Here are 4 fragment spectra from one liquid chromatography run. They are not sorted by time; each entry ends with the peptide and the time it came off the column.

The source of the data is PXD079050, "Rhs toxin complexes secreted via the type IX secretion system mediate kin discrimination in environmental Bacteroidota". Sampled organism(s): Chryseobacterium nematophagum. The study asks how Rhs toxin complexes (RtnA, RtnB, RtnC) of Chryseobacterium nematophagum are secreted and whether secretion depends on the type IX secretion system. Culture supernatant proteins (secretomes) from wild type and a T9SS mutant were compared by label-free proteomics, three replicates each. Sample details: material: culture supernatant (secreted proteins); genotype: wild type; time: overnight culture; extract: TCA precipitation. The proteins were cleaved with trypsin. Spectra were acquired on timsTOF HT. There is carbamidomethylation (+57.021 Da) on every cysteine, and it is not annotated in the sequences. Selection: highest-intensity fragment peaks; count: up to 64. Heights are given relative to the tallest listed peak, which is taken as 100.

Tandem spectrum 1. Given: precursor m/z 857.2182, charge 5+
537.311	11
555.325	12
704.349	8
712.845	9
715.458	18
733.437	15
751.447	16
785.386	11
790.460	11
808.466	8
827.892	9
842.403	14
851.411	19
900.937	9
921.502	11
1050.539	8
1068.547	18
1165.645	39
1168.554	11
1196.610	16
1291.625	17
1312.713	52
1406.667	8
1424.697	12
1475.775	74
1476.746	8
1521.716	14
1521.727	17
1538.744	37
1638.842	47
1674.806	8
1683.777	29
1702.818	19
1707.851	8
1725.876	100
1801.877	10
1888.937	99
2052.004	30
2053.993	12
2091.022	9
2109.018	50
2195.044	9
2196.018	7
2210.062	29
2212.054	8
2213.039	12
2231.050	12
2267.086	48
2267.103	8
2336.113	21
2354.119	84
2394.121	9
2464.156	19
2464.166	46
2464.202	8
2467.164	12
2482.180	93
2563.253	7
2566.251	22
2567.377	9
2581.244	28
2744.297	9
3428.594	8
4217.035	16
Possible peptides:
* EGVIRPVGMEQNNNYVQSGTGYYSYYFPTHDIGITRR [confident]
Marked peaks: 1725.88: y14+, 1888.94: y15+, 2482.18: y21+, 2354.12: y20+, 1475.78: y12+, 1312.71: y11+, 2109.02: y17+, 2267.09: y19+, 1638.84: y13+, 2464.17: y21-H2O+, 1165.65: y10+, 1538.74: b14+, 2052.00: y16+, 1683.78: b15-H2O+, 2210.06: y18+, 2581.24: y22+, 2336.11: y20-H2O+, 851.41: b15++, 715.46: y6+, 1068.55: b10+, 1196.61: b11+, 751.45: b7+, 733.44: b7-H2O+, 1521.72: b14-NH3+, 842.40: b15-H2O++, 1424.70: b13+, 555.33: b5+, 2213.04: b21-H2O+, 2231.05: b21+, 921.50: b9-H2O+, 537.31: b5-H2O+, 790.46: b8-H2O+, 1168.55: y20-H2O++, 785.39: y20+++, 712.85: b13++, 900.94: b16++, 2744.30: y23+, 2091.02: y17-H2O+, 2394.12: b22+, 1050.54: b10-H2O+, 1707.85: y14-H2O+, 808.47: b8+, 2563.25: y22-H2O+
Elution time: 44.3 minutes

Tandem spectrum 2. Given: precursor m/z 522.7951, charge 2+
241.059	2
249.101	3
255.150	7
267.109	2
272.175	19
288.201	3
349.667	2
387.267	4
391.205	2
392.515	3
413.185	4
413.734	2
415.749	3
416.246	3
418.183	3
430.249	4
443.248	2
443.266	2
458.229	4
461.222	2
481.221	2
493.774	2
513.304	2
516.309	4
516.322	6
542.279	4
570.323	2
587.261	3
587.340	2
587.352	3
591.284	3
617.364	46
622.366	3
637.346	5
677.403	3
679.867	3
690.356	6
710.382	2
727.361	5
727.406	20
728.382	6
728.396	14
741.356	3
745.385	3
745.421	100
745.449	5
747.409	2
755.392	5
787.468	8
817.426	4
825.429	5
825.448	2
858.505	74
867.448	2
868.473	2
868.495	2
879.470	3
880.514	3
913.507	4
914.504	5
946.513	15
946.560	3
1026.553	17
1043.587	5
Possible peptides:
* WLQTEVLR [confident]
Marked peaks: 745.42: y6+, 858.51: y7+, 617.36: y5+, 727.41: y6-H2O+, 272.18: a2+, 728.40: y6-NH3+, 516.31: y4+, 387.27: y3+, 288.20: y2+, 443.25: int(TEVL)
Elution time: 36.6 minutes

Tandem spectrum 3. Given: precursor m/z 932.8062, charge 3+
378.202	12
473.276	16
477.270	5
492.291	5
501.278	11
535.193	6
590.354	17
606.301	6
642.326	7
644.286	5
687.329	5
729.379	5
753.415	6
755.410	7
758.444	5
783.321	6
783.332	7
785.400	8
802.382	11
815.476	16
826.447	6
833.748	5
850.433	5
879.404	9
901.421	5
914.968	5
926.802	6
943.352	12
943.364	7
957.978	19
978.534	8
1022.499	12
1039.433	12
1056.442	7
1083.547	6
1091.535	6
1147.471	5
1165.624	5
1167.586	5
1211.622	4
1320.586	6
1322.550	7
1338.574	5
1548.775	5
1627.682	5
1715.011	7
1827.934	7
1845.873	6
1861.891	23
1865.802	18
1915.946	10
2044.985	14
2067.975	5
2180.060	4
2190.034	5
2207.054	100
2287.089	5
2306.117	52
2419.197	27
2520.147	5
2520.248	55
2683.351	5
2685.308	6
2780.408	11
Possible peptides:
* LYTLVYESEESATKVEQALNFAYK [confident]
Marked peaks: 2207.05: y19+, 2520.25: y22+, 2306.12: y20+, 2419.20: y21+, 957.98: y17++, 590.35: b5+, 473.28: b4-H2O+, 1022.50: y18++, 378.20: b3+, 755.41: y6+, 1827.93: y16+, 642.33: y5+, 753.42: b6+, 926.80: prec-H2O+++, 826.45: y7+, 1083.55: y9+, 2190.03: y19-NH3+, 477.27: int(YTLV), 2683.35: y23+
Elution time: 59.3 minutes

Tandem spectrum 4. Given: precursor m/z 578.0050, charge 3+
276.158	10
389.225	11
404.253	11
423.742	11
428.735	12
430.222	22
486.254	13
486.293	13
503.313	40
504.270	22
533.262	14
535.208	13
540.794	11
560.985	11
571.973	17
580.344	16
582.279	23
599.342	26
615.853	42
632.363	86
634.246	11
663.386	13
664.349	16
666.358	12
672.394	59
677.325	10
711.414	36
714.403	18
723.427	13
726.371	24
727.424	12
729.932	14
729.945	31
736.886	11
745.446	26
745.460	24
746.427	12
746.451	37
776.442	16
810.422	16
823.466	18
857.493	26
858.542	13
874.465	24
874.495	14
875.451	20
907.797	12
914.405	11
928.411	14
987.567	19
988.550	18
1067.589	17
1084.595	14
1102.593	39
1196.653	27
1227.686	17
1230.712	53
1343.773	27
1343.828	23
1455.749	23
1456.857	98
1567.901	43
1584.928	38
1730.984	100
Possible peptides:
* FQIIKDELLEVKEK [confident]
Marked peaks: 1456.86: b12+, 632.36: y5+, 672.39: y11++, 1230.71: y10+, 1567.90: b13-H2O+, 615.85: y10++, 503.31: y4+, 1102.59: y9+, 1584.93: y13+, 1343.77: y11+, 745.45: y6+, 874.47: b7+, 987.57: b8+, 1084.60: y9-H2O+, 486.25: int(IKDE), 663.39: y11-H2O++, 858.54: y7+, 486.29: y4-NH3+, 727.42: b6-H2O+, 428.74: b7-H2O++, 389.23: b3+, 404.25: y3+, 276.16: y2+
Elution time: 38.7 minutes